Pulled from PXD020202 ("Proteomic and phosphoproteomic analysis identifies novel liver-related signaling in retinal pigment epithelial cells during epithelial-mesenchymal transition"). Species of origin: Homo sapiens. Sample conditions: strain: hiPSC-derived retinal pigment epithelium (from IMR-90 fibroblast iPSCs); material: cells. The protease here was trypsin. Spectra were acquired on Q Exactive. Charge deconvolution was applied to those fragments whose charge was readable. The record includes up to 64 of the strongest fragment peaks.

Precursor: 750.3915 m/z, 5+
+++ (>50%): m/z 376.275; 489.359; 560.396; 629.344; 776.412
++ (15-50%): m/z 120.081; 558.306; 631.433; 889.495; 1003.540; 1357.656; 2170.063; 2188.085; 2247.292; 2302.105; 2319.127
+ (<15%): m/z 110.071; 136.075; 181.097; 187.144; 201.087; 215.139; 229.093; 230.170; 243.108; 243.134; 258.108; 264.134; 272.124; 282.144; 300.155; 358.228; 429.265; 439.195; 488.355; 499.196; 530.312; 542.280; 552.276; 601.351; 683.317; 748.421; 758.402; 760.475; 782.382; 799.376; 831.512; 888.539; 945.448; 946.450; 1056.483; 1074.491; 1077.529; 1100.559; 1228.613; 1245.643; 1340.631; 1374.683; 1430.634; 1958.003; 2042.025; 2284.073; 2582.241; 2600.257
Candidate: [TMT6plex]-QAEAFLNNQEYVLAHTEMPTTLEGAEAAIK[TMT6plex] [very high]
Chemical formula: C160[13C]8H265N39[15N]2O53S; Error: -0.5 ppm; Cleavages seen: 19 of 29; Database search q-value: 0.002; Protein's organism: Homo sapiens; Order not fixed by the main ion series: N8-Q9, Y11-H15, T16-E17, P19-E23
Fragment annotation: [(110.071, "H immonium"), (120.081, "F immonium"), (136.075, "Y immonium"), (187.144, "int(TL-CO)"), (201.087, "int(AE)"), (215.139, "int(TL)"), (229.093, "int(NN)"), (230.170, "cleaved tag"), (243.108, "int(NQ)"), (243.134, "int(LE)"), (258.108, "int(QE)"), (272.124, "int(AEA)"), (282.144, "int(PTT-H2O)"), (300.155, "int(PTT)"), (358.228, "b1"), (376.275, "y1"), (429.265, "b2"), (439.195, "int(AHTE)"), (489.359, "y2"), (499.196, "int(HTEM)"), (530.312, "a3"), (542.280, "int(PTTLE)"), (558.306, "b3"), (560.396, "y3"), (601.351, "a4"), (629.344, "b4"), (631.433, "y4"), (748.421, "a5"), (758.402, "b5-H2O"), (760.475, "y5"), (776.412, "b5"), (831.512, "y6"), (888.539, "y7"), (889.495, "b6"), (1003.540, "b7"), (1100.559, "b8-NH3"), (1228.613, "b9-NH3"), (1245.643, "b9"), (1357.656, "b10-NH3"), (1374.683, "b10"), (1958.003, "b15"), (2042.025, "b16-NH3"), (2170.063, "b17-H2O"), (2188.085, "b17"), (2302.105, "b18-NH3"), (2319.127, "b18"), (2600.257, "b21-H2O")]